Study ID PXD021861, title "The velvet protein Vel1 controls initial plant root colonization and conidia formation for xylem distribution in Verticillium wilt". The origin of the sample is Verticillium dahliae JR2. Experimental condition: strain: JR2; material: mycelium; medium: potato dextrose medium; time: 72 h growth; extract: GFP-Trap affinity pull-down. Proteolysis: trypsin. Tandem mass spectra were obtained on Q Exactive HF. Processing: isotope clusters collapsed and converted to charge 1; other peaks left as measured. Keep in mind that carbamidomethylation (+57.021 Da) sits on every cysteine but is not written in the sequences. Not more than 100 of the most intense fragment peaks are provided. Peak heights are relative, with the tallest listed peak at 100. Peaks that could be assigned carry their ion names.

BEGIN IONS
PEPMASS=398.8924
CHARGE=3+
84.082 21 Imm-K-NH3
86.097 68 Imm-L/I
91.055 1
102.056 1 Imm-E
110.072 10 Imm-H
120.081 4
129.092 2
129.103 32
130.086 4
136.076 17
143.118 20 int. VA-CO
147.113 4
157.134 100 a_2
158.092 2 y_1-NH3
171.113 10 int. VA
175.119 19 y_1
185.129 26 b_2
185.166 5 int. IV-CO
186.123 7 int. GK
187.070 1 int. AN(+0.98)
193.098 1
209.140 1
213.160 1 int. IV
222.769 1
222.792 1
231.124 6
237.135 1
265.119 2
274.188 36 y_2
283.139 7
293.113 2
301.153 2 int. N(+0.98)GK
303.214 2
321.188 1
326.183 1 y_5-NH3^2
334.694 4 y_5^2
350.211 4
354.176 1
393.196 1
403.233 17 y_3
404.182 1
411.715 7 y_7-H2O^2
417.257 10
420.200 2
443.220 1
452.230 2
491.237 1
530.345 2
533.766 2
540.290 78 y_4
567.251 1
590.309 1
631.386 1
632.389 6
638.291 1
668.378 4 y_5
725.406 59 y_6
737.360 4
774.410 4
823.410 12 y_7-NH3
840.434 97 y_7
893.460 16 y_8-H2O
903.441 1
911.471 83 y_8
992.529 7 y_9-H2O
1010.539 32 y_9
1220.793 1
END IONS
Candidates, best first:
#1 AIVAN(+0.98)GKHEVR | near certain
Modified residues: deamidation on N5
Formula: C51H87N17O16
Calculated mass: 1193.6517 Da
Precursor mass error: +3.1 ppm
Intensity explained: 84%
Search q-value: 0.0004
Measured neutral mass: 1193.655 Da